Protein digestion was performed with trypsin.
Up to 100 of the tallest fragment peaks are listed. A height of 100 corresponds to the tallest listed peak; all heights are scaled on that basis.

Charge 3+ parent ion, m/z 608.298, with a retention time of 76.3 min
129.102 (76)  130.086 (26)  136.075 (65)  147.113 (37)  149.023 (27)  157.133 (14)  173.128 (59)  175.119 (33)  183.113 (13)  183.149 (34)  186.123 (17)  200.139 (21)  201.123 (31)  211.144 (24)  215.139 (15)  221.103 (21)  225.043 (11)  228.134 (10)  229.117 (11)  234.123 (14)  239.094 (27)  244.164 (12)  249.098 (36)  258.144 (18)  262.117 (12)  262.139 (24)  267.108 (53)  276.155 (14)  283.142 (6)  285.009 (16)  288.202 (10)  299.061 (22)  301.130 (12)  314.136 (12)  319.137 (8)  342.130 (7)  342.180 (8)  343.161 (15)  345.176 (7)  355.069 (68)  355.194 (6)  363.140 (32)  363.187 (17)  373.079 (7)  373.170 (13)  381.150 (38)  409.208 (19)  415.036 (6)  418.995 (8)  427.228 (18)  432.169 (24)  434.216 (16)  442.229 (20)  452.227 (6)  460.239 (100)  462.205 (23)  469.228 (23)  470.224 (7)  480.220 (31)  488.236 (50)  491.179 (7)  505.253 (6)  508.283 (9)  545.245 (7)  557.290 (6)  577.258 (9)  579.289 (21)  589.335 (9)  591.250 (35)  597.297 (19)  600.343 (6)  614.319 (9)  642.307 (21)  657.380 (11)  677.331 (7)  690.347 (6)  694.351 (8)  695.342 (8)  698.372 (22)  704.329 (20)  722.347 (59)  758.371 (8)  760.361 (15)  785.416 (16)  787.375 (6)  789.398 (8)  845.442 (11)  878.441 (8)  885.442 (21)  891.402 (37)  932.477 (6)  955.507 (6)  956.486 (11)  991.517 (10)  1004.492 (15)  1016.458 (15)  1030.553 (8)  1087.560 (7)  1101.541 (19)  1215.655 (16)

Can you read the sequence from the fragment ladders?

With a charge of 3+, the precursor at m/z 608.298 amounts to 1821.872 Da as a neutral molecule.

y series, read from the C-terminus, beginning at water plus a proton (19.018):
y1 147.113: +128.095 = K
y2 262.139: +115.026 = D
y3 363.187: +101.048 = T
y4 460.239: +97.052 = P
y5 597.297: +137.058 = H
y6 760.361: +163.064 = Y
y7 891.402: +131.041 = M
y8 1004.492: +113.090 = L/I
y9 1101.541: +97.049 = P
How far from the last y ion to MH+? 721.34 = a gap of unknown composition

b series, N-terminal end first, starting from the mass of a proton (1.007):
b2 267.108: +266.101 = a gap, perhaps E + H
b3 381.150: +114.042 = N
b4 480.220: +99.070 = V
b6 722.347: +242.127 = a gap, perhaps E + L/I, or K + N
b8 932.477: +210.130 = a gap, perhaps L/I + P

Together the steps give [266.101 Da]NV[242.127 Da]PLMYHPTDK, with each open stretch written as its mass. L = Leu or Ile.

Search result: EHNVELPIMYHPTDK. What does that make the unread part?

266.101: EH, 266.102 by calculation
242.127: EL, 242.127 by calculation
The whole peptide comes to 1821.872 Da, against 1821.872 measured.

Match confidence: 99%
Fragment ions: 147.11 is y1 | 262.14 is y2 | 363.19 is y3 | 460.24 is y4 | 597.30 is y5 | 760.36 is y6 | 891.40 is y7 | 1004.49 is y8 | 1101.54 is y9 | 267.11 is b2 | 381.15 is b3 | 480.22 is b4 | 722.35 is b6 | 932.48 is b8 | 129.10 is y1-H2O | 130.09 is y1-NH3 | 345.18 is y3-H2O | 442.23 is y4-H2O | 579.29 is y5-H2O | 249.10 is b2-H2O | 363.14 is b3-H2O | 462.21 is b4-H2O | 591.25 is b5-H2O | 704.33 is b6-H2O | 452.23 is a4 | 694.35 is a6 | 314.14 is internal-PTD | 343.16 is internal-NVE | 432.17 is internal-MYH | 642.31 is internal-PIMYH | 136.08 is imm(Y)